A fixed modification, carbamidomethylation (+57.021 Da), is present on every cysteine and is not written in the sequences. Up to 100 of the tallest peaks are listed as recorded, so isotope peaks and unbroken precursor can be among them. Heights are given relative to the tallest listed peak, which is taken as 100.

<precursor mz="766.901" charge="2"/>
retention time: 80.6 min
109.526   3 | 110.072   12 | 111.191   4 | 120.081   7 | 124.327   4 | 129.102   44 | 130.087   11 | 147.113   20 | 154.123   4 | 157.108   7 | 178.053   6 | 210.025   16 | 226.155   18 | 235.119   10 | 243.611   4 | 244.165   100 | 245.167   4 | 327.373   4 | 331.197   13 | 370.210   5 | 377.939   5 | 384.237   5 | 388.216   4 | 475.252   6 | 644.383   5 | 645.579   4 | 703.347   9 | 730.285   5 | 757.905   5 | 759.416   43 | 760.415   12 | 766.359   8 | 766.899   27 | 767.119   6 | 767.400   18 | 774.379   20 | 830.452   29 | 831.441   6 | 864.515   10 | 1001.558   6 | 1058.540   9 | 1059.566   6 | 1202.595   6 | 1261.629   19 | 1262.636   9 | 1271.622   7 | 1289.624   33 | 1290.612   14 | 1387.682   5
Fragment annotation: immonium F at 120.081, y1-H2O at 129.102, y1-NH3 at 130.087, y1 at 147.113, y2-H2O at 226.155, y2 at 244.165, y2 M+1 at 245.167, y3 at 331.197, y4-H2O at 370.210, b4 at 384.237, y4 at 388.216, y5 at 475.252, b6 at 644.383, y7 at 703.347, p-H2O++ at 757.905, b7 at 759.416, b7 M+1 at 760.415, p++ at 766.899, p++ M+1 at 767.400, y8 at 774.379, b8 at 830.452, b10 at 1058.540, b12 at 1202.595, a13 at 1261.629, a13 M+1 at 1262.636, b13-H2O at 1271.622, b13 at 1289.624
Proposed peptide: RGAVFLDAPMSGSPK [0.99]
Theoretical neutral mass: 1531.7817 Da
Explained intensity: 77%
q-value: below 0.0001
Species: Leishmania tarentolae
Order not fixed by the main ion series: R1-V4, F5-L6, P9-M10

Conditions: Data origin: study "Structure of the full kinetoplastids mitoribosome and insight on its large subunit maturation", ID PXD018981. Species listed for the study: Leishmania tarentolae and Trypanosoma cruzi cruzi. Digestion protease: trypsin. Setup: Q Exactive, HCD.